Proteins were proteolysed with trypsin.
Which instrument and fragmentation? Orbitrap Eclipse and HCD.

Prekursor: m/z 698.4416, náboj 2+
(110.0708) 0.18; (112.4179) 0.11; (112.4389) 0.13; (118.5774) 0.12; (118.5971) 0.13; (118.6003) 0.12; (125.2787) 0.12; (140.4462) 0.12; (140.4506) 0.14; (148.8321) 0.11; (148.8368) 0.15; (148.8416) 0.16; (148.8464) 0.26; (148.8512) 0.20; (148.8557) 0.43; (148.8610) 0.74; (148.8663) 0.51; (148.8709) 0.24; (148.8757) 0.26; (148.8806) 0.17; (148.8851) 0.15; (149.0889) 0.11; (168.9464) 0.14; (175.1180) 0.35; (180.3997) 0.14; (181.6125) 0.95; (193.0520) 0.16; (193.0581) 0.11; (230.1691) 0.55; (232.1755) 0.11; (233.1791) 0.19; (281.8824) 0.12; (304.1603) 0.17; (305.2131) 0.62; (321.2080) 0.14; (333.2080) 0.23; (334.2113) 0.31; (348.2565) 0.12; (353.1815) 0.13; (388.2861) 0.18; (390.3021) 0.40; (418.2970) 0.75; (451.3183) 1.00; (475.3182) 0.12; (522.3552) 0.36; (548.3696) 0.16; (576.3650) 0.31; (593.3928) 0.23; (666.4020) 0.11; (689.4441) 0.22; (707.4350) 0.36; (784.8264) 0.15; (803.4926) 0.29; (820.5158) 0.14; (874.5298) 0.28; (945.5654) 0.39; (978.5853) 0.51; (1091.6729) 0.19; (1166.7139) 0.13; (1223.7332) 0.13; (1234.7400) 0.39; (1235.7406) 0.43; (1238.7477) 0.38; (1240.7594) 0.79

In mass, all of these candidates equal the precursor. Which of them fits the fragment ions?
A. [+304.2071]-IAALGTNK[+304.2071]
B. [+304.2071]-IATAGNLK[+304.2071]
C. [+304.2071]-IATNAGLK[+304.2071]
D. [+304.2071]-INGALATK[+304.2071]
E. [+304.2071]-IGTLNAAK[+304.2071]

Answer: E

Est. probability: 0.99
Ions assigned: y1 = 451.3183, b1 = 418.2970, whole tag = 305.2131, y7 = 978.5853, a1 = 390.3021, b7 = 945.5654, y2 = 522.3552, y4 = 707.4350, b3 = 576.3650, b5 = 803.4926, b6 = 874.5298, y3 = 593.3928, b4 = 689.4441, a3 = 548.3696, y5 = 820.5158, b2 = 475.3182